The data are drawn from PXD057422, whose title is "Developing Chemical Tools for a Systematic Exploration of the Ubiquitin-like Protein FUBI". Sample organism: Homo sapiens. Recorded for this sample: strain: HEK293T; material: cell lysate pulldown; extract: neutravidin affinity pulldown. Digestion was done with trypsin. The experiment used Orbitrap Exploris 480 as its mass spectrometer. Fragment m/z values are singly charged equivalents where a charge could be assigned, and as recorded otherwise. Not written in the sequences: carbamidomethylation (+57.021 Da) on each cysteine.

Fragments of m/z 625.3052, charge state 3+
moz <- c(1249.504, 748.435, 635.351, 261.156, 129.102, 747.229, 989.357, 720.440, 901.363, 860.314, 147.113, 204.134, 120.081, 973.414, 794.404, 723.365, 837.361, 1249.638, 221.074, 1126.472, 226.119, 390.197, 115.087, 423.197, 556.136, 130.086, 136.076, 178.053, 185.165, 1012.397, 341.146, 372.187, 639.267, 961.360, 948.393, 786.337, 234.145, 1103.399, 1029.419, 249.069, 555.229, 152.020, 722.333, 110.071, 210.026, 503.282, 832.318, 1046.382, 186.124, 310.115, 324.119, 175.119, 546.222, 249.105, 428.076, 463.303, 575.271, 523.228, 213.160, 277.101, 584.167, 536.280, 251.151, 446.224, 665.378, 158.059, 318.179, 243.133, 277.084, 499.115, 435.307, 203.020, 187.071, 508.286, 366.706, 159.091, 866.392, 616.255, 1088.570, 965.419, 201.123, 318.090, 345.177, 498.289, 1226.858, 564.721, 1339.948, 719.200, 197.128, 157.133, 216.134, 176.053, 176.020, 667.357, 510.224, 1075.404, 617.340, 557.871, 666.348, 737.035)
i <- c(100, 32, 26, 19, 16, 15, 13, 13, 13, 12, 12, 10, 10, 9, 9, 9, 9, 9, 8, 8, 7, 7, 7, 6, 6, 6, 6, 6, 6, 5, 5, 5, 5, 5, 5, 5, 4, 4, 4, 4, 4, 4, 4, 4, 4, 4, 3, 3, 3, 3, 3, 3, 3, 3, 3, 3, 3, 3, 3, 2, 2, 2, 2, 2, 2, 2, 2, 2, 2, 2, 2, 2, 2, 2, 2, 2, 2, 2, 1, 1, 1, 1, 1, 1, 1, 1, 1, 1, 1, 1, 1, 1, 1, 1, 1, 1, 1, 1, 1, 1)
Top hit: LVLHGDIPQDFEM[Oxidation]ESK
How sure: almost certain, 99%
Lower-ranked matches: nothing close
Molecular formula: C82H128N20O28S
Calculated monoisotopic mass: 1872.8928 Da
Error: +0.5 ppm
Explained intensity: 38%
Backbone bonds with an ion: 11 of 15
Cleavage: one end was not made by the enzyme
Fragment matches: 110.071 imm. H; 120.081 imm. F; 129.102 y1-H2O; 130.086 y1-NH3; 147.113 y1; 185.165 a2; 213.160 b2; 216.134 y2-H2O; 234.145 y2; 310.115 int(HGD); 318.179 b6 2+; 341.146 int(PQD); 345.177 y3-H2O; 423.197 int(LHGD); 435.307 a4; 446.224 y4-CH4SO; 463.303 b4; 510.224 y4; 536.280 b10-NH3 2+; 555.229 y9-NH3 2+; 575.271 y5-CH4SO; 617.340 b6-H2O; 635.351 b6; 639.267 y5; 720.440 a7; 722.333 y6-CH4SO; 748.435 b7; 786.337 y6; 837.361 y7-CH4SO; 901.363 y7; 965.419 y8-CH4SO; 1012.397 y8-NH3; 1029.419 y8; 1088.570 b10; 1126.472 y9